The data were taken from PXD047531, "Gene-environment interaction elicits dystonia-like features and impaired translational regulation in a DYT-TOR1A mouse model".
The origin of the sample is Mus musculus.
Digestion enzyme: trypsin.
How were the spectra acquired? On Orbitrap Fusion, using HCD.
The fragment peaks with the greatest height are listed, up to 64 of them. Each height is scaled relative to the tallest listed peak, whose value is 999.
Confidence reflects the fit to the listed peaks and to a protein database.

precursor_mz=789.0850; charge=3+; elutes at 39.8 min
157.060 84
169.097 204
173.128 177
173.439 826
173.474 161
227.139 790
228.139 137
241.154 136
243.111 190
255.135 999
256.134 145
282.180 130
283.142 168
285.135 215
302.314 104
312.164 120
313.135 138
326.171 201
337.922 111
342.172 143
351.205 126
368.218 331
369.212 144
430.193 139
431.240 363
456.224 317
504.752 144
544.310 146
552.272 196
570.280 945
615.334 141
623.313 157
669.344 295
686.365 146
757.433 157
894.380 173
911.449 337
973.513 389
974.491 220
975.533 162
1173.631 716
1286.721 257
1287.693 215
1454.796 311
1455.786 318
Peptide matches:
  [Delta:H(2)C(2)]-VELSDVQNPAISITDNVLHFK (confidence 0.90)
Mods: an acetaldehyde adduct on the N-terminus
Explained intensity: 61%
Cleavages seen: 10 of 20
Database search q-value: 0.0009
Stretches of unproven order: V1-E2, S4-D5, Q7-N8, P9-A10, S12-I13, T14-D15, N16-L18, H19-K21
Assigned peaks: 169.10: PA internal | 227.14: a2 | 243.11: QN internal | 255.14: b2 | 282.18: PAI internal | 283.14: NPA internal | 285.14: HF internal | 368.22: b3 | 369.21: PAIS internal | 430.19: SDVQ internal | 431.24: y3 | 552.27: b5-H2O | 570.28: b5 | 669.34: b6 | 757.43: y6 | 911.45: b8 | 973.51: y8 | 1173.63: y10 | 1286.72: y11 | 1454.80: y13